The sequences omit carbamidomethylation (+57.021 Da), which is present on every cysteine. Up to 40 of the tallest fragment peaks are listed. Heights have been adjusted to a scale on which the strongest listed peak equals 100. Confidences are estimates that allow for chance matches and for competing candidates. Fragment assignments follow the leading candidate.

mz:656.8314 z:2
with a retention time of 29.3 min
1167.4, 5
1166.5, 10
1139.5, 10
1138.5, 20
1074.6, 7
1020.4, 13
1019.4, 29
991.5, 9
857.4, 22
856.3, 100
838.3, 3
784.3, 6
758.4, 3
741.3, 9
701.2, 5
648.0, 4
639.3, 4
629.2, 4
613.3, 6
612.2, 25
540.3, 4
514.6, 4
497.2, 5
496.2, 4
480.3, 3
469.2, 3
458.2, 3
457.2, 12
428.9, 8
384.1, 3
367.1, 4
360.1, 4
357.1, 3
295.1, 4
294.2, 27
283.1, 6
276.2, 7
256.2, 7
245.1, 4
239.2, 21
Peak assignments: 294.2 -> y2, 457.2 -> y3, 701.2 -> y5, 256.2 -> b2, 384.1 -> b3, 497.2 -> b4, 612.2 -> b5, 741.3 -> b6, 856.3 -> b7, 1019.4 -> b8, 1166.5 -> b9, 276.2 -> y2-H2O, 239.2 -> b2-NH3, 367.1 -> b3-NH3, 480.3 -> b4-NH3, 838.3 -> b7-H2O, 469.2 -> a4, 991.5 -> a8, 1138.5 -> a9, 458.2 -> y3 M+1, 613.3 -> b5 M+1, 857.4 -> b7 M+1, 1020.4 -> b8 M+1, 1167.4 -> b9 M+1
Matches:
- VRQLDEDYFK, 99%
PTMs: none; Precursor mass error: +1.8 ppm; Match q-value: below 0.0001; Source protein: Putative pyruvate, phosphate dikinase regulatory protein (yqfL, P54470); Species: Bacillus subtilis; Precursor neutral mass: 1311.648 Da; Order not fixed by the main ion series: V1-R2

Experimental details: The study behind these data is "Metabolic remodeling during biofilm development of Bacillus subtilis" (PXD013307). organism=Bacillus subtilis subsp. subtilis NCIB 3610 = ATCC 6051 = DSM 10. Sample details: strain: NCIB 3610; material: pellicle biofilm cells; time: 28 h. Digestion of the proteins employed trypsin. Fragment ions were generated by HCD. Fragments were measured at unit resolution, so match them within 0.5 m/z.